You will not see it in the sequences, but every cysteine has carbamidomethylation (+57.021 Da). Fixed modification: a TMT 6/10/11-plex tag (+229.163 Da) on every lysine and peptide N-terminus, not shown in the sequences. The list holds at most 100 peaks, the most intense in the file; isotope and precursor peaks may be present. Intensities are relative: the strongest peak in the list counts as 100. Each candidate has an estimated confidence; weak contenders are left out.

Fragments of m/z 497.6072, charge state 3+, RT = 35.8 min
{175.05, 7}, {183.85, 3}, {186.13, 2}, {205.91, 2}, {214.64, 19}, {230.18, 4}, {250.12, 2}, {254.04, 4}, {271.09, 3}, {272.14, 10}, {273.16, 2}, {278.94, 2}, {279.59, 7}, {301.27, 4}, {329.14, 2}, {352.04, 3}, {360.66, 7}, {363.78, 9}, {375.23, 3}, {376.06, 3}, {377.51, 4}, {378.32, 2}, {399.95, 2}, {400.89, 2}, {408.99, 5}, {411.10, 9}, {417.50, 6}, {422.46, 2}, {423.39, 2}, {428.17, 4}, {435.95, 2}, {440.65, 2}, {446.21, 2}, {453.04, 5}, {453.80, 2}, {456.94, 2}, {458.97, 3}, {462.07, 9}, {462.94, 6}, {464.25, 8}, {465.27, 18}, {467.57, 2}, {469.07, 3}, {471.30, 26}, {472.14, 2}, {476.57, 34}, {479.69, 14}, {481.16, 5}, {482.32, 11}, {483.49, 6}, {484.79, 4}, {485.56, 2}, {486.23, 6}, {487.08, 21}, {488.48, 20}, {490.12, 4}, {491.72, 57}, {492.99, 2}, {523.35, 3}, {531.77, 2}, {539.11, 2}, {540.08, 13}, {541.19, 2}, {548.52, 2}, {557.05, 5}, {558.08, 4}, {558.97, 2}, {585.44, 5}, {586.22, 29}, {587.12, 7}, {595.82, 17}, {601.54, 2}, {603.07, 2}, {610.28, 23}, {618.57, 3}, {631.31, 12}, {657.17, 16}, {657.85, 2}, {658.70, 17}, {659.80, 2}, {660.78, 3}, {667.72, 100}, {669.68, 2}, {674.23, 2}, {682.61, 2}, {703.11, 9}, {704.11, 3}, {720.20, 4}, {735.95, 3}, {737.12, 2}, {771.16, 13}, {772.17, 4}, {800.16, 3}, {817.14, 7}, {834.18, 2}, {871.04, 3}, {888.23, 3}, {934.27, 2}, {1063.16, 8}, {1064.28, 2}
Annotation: 491.72 parent-H2O³⁺, 586.22 b3, 610.28 b8²⁺, 487.08 b2, 214.64 y3²⁺, 595.82 y9²⁺, 658.70 b9²⁺, 657.17 b4, 540.08 y4-NH3, 771.16 b5, 272.14 y2, 411.10 y3-NH3, 703.11 y5-NH3, 587.12 b3 M+1, 360.66 y5²⁺, 175.05 y1, 417.50 y6²⁺, 453.04 y7²⁺, 557.05 y4, 720.20 y5, 772.17 b5 M+1, 428.17 y3, 704.11 y5-NH3 M+1, 469.07 b2-H2O, 541.19 y4-NH3 M+1, 834.18 y6, 934.27 b6
Possible identities:
- AWVANYERPR | 0.99
PTMs: only the fixed ones
Molecular formula: C65[13C]4H104N19[15N]O17
Monoisotopic mass: 1489.7993 Da
Matched intensity: 41%
Cleavages seen: 9 of 9
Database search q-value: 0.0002
Organism: Mus musculus
Measured neutral mass: 1489.800 Da

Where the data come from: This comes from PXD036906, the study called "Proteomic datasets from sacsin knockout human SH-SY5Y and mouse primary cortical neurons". The sample was prepared from Mus musculus. For digestion, trypsin was used. The method of fragmentation was CID. Fragment masses are of low resolution, good to about 0.5 m/z.